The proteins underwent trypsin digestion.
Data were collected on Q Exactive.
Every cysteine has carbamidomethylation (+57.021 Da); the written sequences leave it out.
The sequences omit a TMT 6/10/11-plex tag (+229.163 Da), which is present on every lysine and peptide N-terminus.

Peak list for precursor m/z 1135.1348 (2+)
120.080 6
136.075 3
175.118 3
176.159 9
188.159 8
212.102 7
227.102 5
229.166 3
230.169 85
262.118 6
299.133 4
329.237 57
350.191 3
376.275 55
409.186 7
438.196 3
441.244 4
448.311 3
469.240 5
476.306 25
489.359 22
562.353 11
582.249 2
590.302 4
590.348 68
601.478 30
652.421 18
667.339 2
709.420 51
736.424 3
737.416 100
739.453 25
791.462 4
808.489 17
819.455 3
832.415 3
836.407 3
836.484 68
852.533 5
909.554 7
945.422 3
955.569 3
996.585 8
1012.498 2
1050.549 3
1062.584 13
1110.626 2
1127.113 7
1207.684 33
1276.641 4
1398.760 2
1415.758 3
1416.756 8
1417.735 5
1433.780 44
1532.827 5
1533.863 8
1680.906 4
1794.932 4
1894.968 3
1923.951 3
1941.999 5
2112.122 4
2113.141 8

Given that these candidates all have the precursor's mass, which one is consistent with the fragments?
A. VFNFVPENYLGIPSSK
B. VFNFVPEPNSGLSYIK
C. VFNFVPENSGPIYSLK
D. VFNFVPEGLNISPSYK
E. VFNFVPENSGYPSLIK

Answer: B
The b and y ions that match come to 10 for A, 17 for B, 14 for C, 10 for D and 11 for E.

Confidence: secure, 99%
Identified fragments: 120.080 immonium F, 136.075 immonium Y, 212.102 int. PN, 227.102 int. PE, 230.169 cleaved tag, 262.118 int. FN, 299.133 int. PNS, 329.237 b1, 376.275 y1, 409.186 int. FNF, 438.196 int. PEPN, 448.311 a2, 469.240 int. PNSGL, 476.306 b2, 489.359 y2, 562.353 a3, 582.249 int. PEPNSG, 590.348 b3, 652.421 y3, 709.420 a4, 737.416 b4, 739.453 y4, 808.489 a5, 819.455 b5-NH3, 836.484 b5, 852.533 y5, 909.554 y6, 996.585 y7, 1062.584 b7, 1110.626 y8, 1207.684 y9, 1415.758 y11-H2O, 1416.756 y11-NH3, 1417.735 b11, 1433.780 y11